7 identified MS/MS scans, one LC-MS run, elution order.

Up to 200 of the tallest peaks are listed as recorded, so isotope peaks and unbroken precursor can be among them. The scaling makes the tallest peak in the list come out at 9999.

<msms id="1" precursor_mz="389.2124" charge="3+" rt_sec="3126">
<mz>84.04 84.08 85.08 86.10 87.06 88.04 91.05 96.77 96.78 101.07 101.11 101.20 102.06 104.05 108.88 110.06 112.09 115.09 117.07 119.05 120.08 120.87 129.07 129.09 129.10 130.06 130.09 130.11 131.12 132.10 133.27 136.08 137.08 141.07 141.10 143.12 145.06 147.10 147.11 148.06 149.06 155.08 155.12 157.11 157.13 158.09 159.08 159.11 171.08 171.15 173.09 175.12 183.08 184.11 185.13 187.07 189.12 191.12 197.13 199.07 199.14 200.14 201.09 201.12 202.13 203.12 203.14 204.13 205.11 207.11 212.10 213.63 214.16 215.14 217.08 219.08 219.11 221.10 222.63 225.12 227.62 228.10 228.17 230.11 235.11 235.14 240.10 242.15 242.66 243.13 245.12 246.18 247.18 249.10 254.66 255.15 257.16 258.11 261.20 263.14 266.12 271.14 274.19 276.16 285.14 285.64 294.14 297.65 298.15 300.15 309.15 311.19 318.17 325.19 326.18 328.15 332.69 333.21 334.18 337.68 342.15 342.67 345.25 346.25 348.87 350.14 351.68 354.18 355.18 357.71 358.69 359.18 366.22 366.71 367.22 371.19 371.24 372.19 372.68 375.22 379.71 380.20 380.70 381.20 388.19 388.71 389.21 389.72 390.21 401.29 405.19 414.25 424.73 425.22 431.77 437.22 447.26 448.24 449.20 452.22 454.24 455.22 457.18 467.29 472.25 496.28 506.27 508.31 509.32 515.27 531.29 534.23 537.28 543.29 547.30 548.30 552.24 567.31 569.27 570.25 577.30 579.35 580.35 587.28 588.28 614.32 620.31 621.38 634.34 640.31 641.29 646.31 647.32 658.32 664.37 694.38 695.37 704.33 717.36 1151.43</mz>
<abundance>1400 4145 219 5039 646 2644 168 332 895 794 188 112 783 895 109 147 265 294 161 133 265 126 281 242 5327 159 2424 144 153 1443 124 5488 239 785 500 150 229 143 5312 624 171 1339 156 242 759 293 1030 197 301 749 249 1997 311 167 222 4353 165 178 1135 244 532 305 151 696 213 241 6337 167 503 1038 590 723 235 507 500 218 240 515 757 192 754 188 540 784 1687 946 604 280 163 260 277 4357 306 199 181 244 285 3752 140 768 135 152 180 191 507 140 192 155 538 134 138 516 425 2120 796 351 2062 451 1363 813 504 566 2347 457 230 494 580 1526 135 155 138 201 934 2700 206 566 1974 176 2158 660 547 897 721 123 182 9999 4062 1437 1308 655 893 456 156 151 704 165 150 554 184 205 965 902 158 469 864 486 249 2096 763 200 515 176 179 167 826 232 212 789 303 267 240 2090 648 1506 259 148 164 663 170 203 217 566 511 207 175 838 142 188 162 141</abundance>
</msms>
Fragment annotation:
y1 +K 147.11
y2 +V 246.18
y3 +V 345.25
y4 +Y 508.31
y4 2+ 254.66
y5 +A 579.35
y6 +D 694.38
b2 +KA 200.14
b3 +G 257.16
b5 +NT 472.25
b6 +D 587.28
b6 2+ 294.14
b7 +A 658.32
y1-H2O 129.10
y1-NH3 130.09
y2-H2O 228.17
b4-NH3 354.18
b5-H2O 454.24
b5-NH3 455.22
b5-H2O 2+ 227.62
b6-H2O 569.27
b6-NH3 570.25
b6-H2O 2+ 285.14
b7-H2O 640.31
b7-NH3 641.29
b9-NH3 2+ 452.22
a1 101.11
internal AYV 334.18
internal DAY 350.14
internal DAYV 449.20
imm(K-NH3) 84.08
imm(N) 87.06
imm(D) 88.04
imm(Y) 136.08
imm(K-NH3) iso1 85.08
y1-H2O iso1 130.11
imm(Y) iso1 137.08
y2 iso1 247.18
b6-H2O 2+ iso1 285.64
y3 iso1 346.25
b4-NH3 iso1 355.18
y4 iso1 509.32
y5 iso1 580.35
b6 iso1 588.28
Interpretation: KAGNTDAYVVK, probability 0.99
Matched intensity: 33%; Measured neutral mass: 1164.615 Da; Order taken from the database: K1-A2, N4-T5

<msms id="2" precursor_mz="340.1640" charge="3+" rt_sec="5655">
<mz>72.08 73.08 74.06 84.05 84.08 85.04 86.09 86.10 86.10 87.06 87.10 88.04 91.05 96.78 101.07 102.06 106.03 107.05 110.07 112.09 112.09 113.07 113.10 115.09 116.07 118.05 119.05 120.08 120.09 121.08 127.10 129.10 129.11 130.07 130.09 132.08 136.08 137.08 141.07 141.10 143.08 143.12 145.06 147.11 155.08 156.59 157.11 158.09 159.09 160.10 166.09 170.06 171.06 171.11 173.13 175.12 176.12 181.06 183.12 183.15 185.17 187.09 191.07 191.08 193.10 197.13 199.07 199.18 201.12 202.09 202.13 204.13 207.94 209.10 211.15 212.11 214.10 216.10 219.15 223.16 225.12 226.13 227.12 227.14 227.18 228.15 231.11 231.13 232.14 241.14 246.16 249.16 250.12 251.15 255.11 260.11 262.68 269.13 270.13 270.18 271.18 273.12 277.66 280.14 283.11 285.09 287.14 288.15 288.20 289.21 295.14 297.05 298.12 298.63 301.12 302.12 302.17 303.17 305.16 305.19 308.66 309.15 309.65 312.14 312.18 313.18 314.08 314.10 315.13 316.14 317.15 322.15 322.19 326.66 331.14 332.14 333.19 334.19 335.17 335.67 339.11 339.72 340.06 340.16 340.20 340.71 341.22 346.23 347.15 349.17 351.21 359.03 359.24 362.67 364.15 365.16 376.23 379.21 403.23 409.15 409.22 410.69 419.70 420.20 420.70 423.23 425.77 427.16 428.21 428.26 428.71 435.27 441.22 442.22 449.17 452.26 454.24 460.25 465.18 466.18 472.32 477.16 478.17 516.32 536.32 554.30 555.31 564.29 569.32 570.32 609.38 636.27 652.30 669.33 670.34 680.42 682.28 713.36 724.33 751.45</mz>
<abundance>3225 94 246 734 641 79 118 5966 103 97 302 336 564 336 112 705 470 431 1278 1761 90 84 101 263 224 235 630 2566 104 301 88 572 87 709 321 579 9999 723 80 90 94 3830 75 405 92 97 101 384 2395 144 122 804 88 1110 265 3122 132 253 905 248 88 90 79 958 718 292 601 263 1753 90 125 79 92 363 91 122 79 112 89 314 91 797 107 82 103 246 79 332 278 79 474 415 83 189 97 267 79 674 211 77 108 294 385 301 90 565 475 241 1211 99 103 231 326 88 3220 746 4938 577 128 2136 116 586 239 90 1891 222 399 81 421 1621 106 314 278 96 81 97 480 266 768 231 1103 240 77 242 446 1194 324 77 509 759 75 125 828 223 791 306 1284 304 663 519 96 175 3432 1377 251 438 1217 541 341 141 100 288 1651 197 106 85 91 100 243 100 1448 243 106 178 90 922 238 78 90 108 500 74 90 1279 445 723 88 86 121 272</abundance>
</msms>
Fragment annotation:
y1 +R 175.12
y2 +H 312.18
y2 2+ 156.59
y3 +E 441.22
y4 +I 554.30
y4 2+ 277.66
y5 +D 669.33
y5 2+ 335.17
y6 2+ +W 428.21
b3 +YWD 465.18
y1-H2O 157.11
y1-NH3 158.09
y3-H2O 2+ 212.11
y5-NH3 652.30
y5-NH3 2+ 326.66
y6-NH3 2+ 419.70
b2-H2O 332.14
a2 322.15
precursor 3+ 340.16
imm(E-H2O) 84.05
imm(L/I) 86.10
imm(D) 88.04
imm(E) 102.06
imm(H) 110.07
imm(R-NH3) 112.09
imm(R) 129.11
imm(Y) 136.08
imm(W) 159.09
imm(L/I) iso1 87.10
imm(Y) iso1 137.08
imm(W) iso1 160.10
y1 iso1 176.12
y2 iso1 313.18
y5 2+ iso1 335.67
y6-NH3 2+ iso1 420.20
y6-NH3 2+ iso2 420.70
y6 2+ iso1 428.71
y3 iso1 442.22
b3 iso1 466.18
y4 iso1 555.31
y5 iso1 670.34
Interpretation: YWDIEHR, probability 0.99
Matched intensity: 38%; Measured neutral mass: 1017.470 Da; Order taken from the database: none

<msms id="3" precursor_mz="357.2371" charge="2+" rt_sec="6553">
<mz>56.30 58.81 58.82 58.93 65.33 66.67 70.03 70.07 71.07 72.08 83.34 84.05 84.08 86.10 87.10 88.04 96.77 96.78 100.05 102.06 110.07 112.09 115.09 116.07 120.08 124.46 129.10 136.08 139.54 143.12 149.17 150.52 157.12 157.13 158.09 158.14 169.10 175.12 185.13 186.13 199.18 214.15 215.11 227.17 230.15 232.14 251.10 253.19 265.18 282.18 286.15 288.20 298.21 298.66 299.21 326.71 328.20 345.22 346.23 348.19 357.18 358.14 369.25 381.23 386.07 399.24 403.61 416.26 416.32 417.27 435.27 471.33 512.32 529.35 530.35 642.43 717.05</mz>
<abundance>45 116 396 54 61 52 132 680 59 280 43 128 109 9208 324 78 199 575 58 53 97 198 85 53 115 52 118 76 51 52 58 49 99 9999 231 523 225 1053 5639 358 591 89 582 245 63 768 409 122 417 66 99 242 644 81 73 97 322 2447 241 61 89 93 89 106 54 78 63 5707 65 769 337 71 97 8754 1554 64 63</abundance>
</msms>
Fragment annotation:
y1 +R 175.12
y2 +G 232.14
y3 +L 345.22
y4 +A 416.26
y5 +I 529.35
y5 2+ 265.18
y6 +L 642.43
b2 +AL 185.13
b3 +I 298.21
b4 +A 369.25
y1-NH3 158.09
y2-NH3 215.11
y3-NH3 328.20
y4-NH3 399.24
y5-NH3 512.32
a2 157.13
internal LI-CO 199.18
internal LI 227.17
imm(L/I) 86.10
imm(R-NH3) 112.09
imm(L/I) iso1 87.10
a2 iso1 158.14
b2 iso1 186.13
y3 iso1 346.23
y4 iso1 417.27
y5 iso1 530.35
Interpretation: ALIALGR, probability 0.95
Matched intensity: 89%; Measured neutral mass: 712.460 Da; Order taken from the database: none

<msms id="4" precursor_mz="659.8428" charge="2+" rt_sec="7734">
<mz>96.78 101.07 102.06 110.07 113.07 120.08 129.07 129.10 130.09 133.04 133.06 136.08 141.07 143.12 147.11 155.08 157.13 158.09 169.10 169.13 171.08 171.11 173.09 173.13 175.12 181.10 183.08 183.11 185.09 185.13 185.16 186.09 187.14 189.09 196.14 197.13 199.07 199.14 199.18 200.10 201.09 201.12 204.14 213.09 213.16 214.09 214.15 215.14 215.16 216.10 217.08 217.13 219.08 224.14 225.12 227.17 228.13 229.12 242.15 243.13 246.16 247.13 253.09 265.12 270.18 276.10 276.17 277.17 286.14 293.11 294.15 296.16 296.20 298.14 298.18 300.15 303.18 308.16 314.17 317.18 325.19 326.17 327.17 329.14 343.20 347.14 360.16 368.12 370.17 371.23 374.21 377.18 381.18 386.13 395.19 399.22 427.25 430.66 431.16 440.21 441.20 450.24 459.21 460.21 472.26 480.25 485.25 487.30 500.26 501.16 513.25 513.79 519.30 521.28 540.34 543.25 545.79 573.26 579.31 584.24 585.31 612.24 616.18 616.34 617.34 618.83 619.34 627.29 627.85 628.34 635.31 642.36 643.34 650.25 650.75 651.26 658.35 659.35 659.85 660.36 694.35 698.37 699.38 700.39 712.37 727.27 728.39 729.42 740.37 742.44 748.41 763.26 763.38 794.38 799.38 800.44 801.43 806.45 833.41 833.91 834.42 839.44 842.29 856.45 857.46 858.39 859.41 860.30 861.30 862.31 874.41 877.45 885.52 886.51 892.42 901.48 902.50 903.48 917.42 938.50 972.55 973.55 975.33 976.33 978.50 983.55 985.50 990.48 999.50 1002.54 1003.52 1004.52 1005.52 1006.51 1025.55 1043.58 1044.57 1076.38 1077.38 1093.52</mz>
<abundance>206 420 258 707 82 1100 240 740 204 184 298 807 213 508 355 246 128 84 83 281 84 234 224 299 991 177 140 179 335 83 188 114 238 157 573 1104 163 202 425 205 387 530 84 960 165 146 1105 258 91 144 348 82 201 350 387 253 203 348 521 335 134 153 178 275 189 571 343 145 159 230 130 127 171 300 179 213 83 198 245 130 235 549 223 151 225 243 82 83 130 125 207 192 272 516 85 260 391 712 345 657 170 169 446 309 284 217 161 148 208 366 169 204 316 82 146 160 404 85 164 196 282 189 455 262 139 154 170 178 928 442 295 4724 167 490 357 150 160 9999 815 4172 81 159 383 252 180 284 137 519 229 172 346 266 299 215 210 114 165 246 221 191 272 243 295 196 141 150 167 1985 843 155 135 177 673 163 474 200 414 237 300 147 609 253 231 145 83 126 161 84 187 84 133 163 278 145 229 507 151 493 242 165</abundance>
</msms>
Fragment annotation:
y1 +K 147.11
y2 +M(ox) 294.15
y3 +S 381.18
y4 +V 480.25
y5 +V 579.31
y7 +NI 806.45
y8 2+ +H 472.26
y9 2+ +F 545.79
b2 +LD 229.12
b4 +FH 513.25
b5 +N 627.29
b6 +I 740.37
b7 +V 839.44
b8 +V 938.50
b9 +S 1025.55
y1-H2O 129.10
y1-NH3 130.09
y3-CH4SO 317.18
y7-CH4SO 742.44
y9-CH4SO 2+ 513.79
a2 201.12
a4 485.25
precursor-CH4SO 2+ 627.85
precursor 2+ 659.85
imm(H) 110.07
imm(F) 120.08
precursor-CH4SO 2+ iso1 628.34
Interpretation: LDFHNIVVSM(ox)K, probability 0.90
Matched intensity: 13%; Measured neutral mass: 1317.671 Da; Order taken from the database: L1-D2

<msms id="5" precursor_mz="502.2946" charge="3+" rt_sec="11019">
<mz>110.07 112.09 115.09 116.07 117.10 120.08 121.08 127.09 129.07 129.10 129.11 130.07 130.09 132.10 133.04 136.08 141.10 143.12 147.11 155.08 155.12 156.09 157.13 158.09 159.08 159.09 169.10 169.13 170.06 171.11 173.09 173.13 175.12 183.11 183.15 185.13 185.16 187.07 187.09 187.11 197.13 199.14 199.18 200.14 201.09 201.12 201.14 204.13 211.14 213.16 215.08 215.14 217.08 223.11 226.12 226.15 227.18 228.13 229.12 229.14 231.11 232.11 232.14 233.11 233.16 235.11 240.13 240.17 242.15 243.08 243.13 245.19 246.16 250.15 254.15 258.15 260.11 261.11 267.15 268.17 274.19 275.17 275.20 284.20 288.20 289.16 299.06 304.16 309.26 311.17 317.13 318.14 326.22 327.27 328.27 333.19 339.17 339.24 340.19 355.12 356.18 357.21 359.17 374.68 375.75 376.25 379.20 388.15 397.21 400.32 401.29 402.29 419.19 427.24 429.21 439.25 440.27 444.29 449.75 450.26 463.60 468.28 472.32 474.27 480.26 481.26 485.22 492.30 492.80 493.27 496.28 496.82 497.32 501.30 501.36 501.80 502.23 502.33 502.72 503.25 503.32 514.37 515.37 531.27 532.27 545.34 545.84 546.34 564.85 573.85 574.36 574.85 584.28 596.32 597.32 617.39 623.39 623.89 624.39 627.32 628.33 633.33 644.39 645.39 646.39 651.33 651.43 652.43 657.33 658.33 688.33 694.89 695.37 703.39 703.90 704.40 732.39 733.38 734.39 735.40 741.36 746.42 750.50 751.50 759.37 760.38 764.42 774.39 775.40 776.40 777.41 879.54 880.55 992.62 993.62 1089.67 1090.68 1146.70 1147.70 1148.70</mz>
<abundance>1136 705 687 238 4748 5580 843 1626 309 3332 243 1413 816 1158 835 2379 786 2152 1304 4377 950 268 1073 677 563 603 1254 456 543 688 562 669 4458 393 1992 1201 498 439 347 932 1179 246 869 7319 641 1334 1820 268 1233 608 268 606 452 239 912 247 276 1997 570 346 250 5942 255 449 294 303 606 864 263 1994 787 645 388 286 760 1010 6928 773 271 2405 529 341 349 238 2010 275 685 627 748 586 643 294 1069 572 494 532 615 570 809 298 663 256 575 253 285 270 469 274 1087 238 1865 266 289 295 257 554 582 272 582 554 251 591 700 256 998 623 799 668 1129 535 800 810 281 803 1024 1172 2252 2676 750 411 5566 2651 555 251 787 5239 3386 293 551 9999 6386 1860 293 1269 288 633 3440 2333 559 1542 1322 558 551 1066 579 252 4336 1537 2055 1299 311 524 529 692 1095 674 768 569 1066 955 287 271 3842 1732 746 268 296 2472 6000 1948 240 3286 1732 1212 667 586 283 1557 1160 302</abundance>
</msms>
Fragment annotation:
y1 +R 175.12
y2 +L 288.20
y3 +L 401.29
y4 +L 514.37
y5 +H 651.43
y5 2+ 326.22
y6 +V 750.50
y6 2+ 375.75
y7 +E 879.54
y7 2+ 440.27
y8 +L 992.62
y8 2+ 496.82
y9 +P 1089.67
y9 2+ 545.34
y10 +G 1146.70
y10 2+ 573.85
y11 2+ +V 623.39
b2 +VC(cam) 260.11
b3 +V 359.17
y1-NH3 158.09
y10-H2O 2+ 564.85
y12-NH3 2+ 694.89
a2 232.11
internal VGP 254.15
internal GPL 268.17
internal C(cam)VG 317.13
internal PLE 340.19
internal GPLE 397.21
internal PLEV 439.25
imm(H) 110.07
imm(R-NH3) 112.09
imm(R) 129.11
imm(C(cam)) 133.04
a2 iso1 233.11
b2 iso1 261.11
y6 2+ iso1 376.25
y3 iso1 402.29
y8 2+ iso1 497.32
y4 iso1 515.37
y9 2+ iso1 545.84
y9 2+ iso2 546.34
y10 2+ iso1 574.36
y10 2+ iso2 574.85
y11 2+ iso1 623.89
y11 2+ iso2 624.39
y5 iso1 652.43
y6 iso1 751.50
y7 iso1 880.55
y8 iso1 993.62
y9 iso1 1090.68
y10 iso1 1147.70
y10 iso2 1148.70
Interpretation: VC(cam)VGPLEVHLLLR, probability 0.99
Matched intensity: 41%; Measured neutral mass: 1503.862 Da; Order taken from the database: V1-C2

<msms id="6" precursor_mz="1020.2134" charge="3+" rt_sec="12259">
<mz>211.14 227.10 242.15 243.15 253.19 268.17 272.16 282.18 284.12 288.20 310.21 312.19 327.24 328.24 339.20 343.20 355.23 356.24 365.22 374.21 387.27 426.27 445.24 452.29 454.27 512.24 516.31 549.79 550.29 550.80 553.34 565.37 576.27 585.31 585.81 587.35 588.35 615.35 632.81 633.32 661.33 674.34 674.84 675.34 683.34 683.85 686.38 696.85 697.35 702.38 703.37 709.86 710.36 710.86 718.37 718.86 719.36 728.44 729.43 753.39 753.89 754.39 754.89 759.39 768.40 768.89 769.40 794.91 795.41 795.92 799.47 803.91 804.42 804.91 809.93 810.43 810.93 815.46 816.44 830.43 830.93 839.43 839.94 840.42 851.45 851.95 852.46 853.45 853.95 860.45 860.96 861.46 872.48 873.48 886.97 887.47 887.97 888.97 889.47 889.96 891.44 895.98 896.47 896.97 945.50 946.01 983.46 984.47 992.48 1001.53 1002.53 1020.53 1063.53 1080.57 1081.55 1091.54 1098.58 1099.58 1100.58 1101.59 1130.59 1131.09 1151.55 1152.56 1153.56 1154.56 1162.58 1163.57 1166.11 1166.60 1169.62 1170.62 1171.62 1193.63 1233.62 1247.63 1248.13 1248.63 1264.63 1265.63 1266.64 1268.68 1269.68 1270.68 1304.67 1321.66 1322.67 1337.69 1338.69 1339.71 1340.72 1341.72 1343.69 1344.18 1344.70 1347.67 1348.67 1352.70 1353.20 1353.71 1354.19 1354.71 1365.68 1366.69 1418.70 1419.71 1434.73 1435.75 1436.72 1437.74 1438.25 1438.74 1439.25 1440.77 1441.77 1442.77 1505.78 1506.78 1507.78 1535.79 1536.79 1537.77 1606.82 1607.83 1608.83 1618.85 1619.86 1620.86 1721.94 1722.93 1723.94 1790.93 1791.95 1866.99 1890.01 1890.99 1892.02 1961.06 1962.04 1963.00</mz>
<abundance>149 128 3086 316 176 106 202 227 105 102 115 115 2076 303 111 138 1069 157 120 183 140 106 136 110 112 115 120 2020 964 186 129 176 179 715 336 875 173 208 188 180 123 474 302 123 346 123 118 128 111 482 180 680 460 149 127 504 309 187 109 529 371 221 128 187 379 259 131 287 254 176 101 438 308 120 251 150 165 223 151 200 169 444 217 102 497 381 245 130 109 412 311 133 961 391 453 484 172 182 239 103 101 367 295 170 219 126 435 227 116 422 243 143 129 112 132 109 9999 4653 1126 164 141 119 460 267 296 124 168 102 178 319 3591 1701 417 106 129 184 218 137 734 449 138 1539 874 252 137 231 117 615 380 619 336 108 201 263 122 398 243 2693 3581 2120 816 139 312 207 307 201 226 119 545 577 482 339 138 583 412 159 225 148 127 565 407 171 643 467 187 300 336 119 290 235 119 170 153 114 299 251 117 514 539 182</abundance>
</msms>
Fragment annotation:
y2 +LR 288.20
y3 +V 387.27
y4 +E 516.31
y5 +A 587.35
y6 +D 702.38
y7 +L 815.46
y8 +G 872.48
y9 +E 1001.53
y10 +P 1098.58
y10 2+ 549.79
y11 +A 1169.62
y11 2+ 585.31
y12 +V 1268.68
y13 +A 1339.71
y14 +T 1440.77
y17 +PAI 1721.94
y23 2+ 1130.59
y24 2+ +A 1166.11
y25 2+ +Y 1247.63
y27 2+ +PL 1352.70
y29 2+ +GL 1437.74
b3 +AIG 242.15
b4 +L 355.23
b5 +P 452.29
b6 +L 565.37
b7 +Y 728.44
b8 +A 799.47
b12 1193.63
b14 +GS 1337.69
b15 +P 1434.73
b16 +A 1505.78
b16 2+ 753.39
b17 +I 1618.85
b17 2+ 809.93
b18 2+ +T 860.45
b19 +A 1790.93
b19 2+ 895.98
b20 +V 1890.01
b20 2+ 945.50
b21 +A 1961.06
y10-H2O 1080.57
y10-NH3 1081.55
y27-H2O 2+ 1343.69
b18-H2O 2+ 851.45
b19-H2O 2+ 886.97
a4 327.24
internal LP 211.14
internal PE 227.10
internal GLP 268.17
internal TAV 272.16
internal PAI 282.18
internal PEG 284.12
internal AVAP 339.20
internal TAVA 343.20
internal PLY 374.21
internal PLYA 445.24
internal PAITA 454.27
internal PEGLD 512.24
internal PAITAV 553.34
b3 iso1 243.15
a4 iso1 328.24
b4 iso1 356.24
y10 2+ iso1 550.29
y10 2+ iso2 550.80
y11 2+ iso1 585.81
y5 iso1 588.35
y6 iso1 703.37
b7 iso1 729.43
b16 2+ iso1 753.89
b17 2+ iso1 810.43
b18-H2O 2+ iso1 851.95
b18-H2O 2+ iso2 852.46
b18 2+ iso1 860.96
b18 2+ iso2 861.46
y8 iso1 873.48
b19-H2O 2+ iso1 887.47
b19-H2O 2+ iso2 887.97
b19 2+ iso1 896.47
b19 2+ iso2 896.97
b20 2+ iso1 946.01
y9 iso1 1002.53
y10 iso1 1099.58
y10 iso2 1100.58
y10 iso3 1101.59
y23 2+ iso1 1131.09
y11 iso1 1170.62
y11 iso2 1171.62
y25 2+ iso1 1248.13
y25 2+ iso2 1248.63
y12 iso1 1269.68
y12 iso2 1270.68
b14 iso1 1338.69
y13 iso1 1340.72
y13 iso2 1341.72
y27-H2O 2+ iso1 1344.18
y27 2+ iso1 1353.20
y27 2+ iso2 1353.71
y29 2+ iso1 1438.25
y29 2+ iso2 1438.74
y29 2+ iso3 1439.25
y14 iso1 1441.77
y14 iso2 1442.77
b16 iso1 1506.78
b16 iso2 1507.78
b17 iso1 1619.86
b17 iso2 1620.86
y17 iso1 1722.93
y17 iso2 1723.94
Interpretation: AIGLPLYAAEGHGSPAITAVAPEGLDAEVLR, probability 0.99
Matched intensity: 74%; Measured neutral mass: 3057.618 Da; Order taken from the database: A1-I2, A9-H12, G13-S14, L30-R31

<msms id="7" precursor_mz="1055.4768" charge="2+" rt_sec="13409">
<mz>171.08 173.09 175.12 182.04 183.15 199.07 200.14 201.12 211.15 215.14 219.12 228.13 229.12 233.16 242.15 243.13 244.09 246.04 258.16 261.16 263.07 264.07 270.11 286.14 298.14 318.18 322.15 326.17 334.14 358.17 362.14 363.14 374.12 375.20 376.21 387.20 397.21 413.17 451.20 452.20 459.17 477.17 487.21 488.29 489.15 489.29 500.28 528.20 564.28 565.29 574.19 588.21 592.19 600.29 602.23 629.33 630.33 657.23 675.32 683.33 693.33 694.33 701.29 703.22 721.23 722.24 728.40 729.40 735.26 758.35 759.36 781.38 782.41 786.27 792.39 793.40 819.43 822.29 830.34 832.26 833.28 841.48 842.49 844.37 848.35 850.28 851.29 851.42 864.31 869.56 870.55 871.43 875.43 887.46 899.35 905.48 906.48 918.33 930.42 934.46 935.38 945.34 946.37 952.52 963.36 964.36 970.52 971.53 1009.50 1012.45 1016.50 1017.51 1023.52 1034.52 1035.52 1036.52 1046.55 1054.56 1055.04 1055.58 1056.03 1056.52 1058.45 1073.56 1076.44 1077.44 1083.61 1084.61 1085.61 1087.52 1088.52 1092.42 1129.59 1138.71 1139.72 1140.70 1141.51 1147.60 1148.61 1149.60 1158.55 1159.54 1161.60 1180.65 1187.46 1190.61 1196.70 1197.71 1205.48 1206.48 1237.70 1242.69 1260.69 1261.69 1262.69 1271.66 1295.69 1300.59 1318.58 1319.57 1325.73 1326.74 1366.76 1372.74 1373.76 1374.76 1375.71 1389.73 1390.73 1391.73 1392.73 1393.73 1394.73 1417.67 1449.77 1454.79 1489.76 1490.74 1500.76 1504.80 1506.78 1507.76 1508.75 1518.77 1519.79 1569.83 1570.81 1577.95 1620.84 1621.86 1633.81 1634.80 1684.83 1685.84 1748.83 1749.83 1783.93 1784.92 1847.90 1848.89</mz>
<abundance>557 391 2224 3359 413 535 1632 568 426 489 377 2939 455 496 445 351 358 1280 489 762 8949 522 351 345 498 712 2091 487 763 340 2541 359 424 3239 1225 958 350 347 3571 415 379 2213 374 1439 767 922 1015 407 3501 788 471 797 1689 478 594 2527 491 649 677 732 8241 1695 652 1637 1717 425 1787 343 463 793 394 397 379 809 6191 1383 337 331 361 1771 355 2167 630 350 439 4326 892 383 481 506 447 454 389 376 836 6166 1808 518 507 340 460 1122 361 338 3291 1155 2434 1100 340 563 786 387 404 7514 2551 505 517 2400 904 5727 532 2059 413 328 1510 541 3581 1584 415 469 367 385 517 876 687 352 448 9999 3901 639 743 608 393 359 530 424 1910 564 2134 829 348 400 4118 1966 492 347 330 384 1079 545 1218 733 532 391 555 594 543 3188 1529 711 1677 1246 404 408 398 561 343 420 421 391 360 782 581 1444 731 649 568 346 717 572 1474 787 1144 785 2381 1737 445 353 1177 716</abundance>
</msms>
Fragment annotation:
y1 +R 175.12
y2 +M(ox) 322.15
y3 +E 451.20
y4 +L 564.28
y5 +E 693.33
y6 +V 792.39
y7 +L 905.48
y8 +E 1034.52
y9 +L 1147.60
y10 +I 1260.69
y11 +E 1389.73
y12 +E 1518.77
y13 +D 1633.81
y14 +D 1748.83
y15 +V 1847.90
b2 +DM(ox) 263.07
b3 +V 362.14
b4 +D 477.17
b5 +D 592.19
b6 +E 721.23
b7 +E 850.28
b8 +I 963.36
b9 +L 1076.44
b10 +E 1205.48
b11 +L 1318.58
y2-CH4SO 258.16
y3-CH4SO 387.20
y4-CH4SO 500.28
y5-CH4SO 629.33
y6-CH4SO 728.40
y7-CH4SO 841.48
y7-H2O 887.46
y8-CH4SO 970.52
y8-H2O 1016.50
y9-CH4SO 1083.61
y9-H2O 1129.59
y10-CH4SO 1196.70
y10-H2O 1242.69
y11-CH4SO 1325.73
y12-H2O 1500.76
y14-CH4SO 1684.83
b2-CH4SO 199.07
b3-CH4SO 298.14
b4-CH4SO 413.17
b5-CH4SO 528.20
b6-CH4SO 657.23
b6-H2O 703.22
b7-H2O 832.26
b9-CH4SO 1012.45
a3 334.14
internal VE-CO 201.12
internal EI-CO 215.14
internal VE 229.12
internal EI 243.13
internal DEE 374.12
internal VDDE 459.17
internal DEEI 487.21
internal DDEE 489.15
b2 iso1 264.07
b3 iso1 363.14
y3 iso1 452.20
y4 iso1 565.29
y5-CH4SO iso1 630.33
y5 iso1 694.33
y6-CH4SO iso1 729.40
y6 iso1 793.40
y7-CH4SO iso1 842.49
b7 iso1 851.29
y7 iso1 906.48
b8 iso1 964.36
y8-CH4SO iso1 971.53
y8-H2O iso1 1017.51
y8 iso1 1035.52
y8 iso2 1036.52
b9 iso1 1077.44
y9-CH4SO iso1 1084.61
y9-CH4SO iso2 1085.61
y9 iso1 1148.61
y9 iso2 1149.60
y10 iso1 1261.69
y10 iso2 1262.69
y11-CH4SO iso1 1326.74
y11 iso1 1390.73
y11 iso2 1391.73
y12 iso1 1519.79
y14-CH4SO iso1 1685.84
y14 iso1 1749.83
y15 iso1 1848.89
Interpretation: DM(ox)VDDEEILELVELEM(ox)R, probability 0.90
Matched intensity: 67%; Measured neutral mass: 2108.939 Da; Order taken from the database: D1-M2

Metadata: Digestion enzyme: trypsin. Mass spectrometer Q Exactive, fragmentation HCD.